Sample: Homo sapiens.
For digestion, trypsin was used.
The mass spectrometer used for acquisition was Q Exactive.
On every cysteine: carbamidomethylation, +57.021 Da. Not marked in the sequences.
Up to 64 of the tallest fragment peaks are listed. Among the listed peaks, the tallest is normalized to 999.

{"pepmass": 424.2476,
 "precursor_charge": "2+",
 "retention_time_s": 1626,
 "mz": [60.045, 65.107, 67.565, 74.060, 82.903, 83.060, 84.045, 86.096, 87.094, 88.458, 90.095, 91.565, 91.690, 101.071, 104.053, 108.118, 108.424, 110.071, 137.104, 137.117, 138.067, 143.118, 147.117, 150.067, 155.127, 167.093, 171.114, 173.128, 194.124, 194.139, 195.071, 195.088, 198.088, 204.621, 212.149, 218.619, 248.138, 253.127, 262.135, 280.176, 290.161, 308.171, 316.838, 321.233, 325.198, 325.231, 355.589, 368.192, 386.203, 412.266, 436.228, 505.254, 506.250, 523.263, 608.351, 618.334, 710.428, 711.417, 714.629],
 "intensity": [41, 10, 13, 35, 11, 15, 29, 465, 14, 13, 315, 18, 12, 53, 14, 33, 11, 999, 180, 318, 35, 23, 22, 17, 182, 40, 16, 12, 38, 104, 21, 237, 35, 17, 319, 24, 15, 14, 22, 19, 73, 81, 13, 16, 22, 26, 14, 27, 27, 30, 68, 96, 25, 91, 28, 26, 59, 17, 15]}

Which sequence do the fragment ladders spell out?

A precursor at m/z 424.2476 with charge 2+ means a neutral mass of 846.481 Da.

y series read C-terminus first; origin at water plus a proton (19.018):
y1 155.127: +136.109 = K(+8.01)
y2 212.149: +57.022 = G
y3 325.231: +113.082 = L/I
y4 412.266: +87.035 = S
y? 710.428: +298.162 = an unresolved gap
Last y ion to MH+: 137.06 = H

Start at 1.007 (a proton) and follow the b series from the N-terminus:
b2 195.088: +194.081 = a gap that may be G + H (this step gives no order)
b3 308.171: +113.083 = L/I
b4 436.228: +128.057 = Q
b5 523.263: +87.035 = S
Whole peptide (MH+, less water) minus the last b ion: 306.21 = an unresolved gap

From b 195.088, y 710.428 and the neutral mass: 57.02 = G

Match = HGLQSLGK[Label:13C(6)15N(2)], mass (calc.) = 846.480 Da. The steps do not tell L from I, so the letters chosen there are not shown by the ladders.

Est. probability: 99%
Assigned peaks: 155.127 -> y1, 212.149 -> y2, 325.231 -> y3, 412.266 -> y4, 710.428 -> y7, 195.088 -> b2, 308.171 -> b3, 436.228 -> b4, 218.619 -> b4²⁺, 523.263 -> b5, 262.135 -> b5²⁺, 137.117 -> y1-H2O, 194.139 -> y2-H2O, 290.161 -> b3-H2O, 505.254 -> b5-H2O, 253.127 -> b5-H2O²⁺, 618.334 -> b6-H2O, 167.093 -> a2, 280.176 -> a3, 143.118 -> int(GL-CO), 171.114 -> int(GL), 386.203 -> int(GLQS), 60.045 -> Imm-S, 84.045 -> Imm-Q-NH3, 86.096 -> Imm-L/I, 101.071 -> Imm-Q, 110.071 -> Imm-H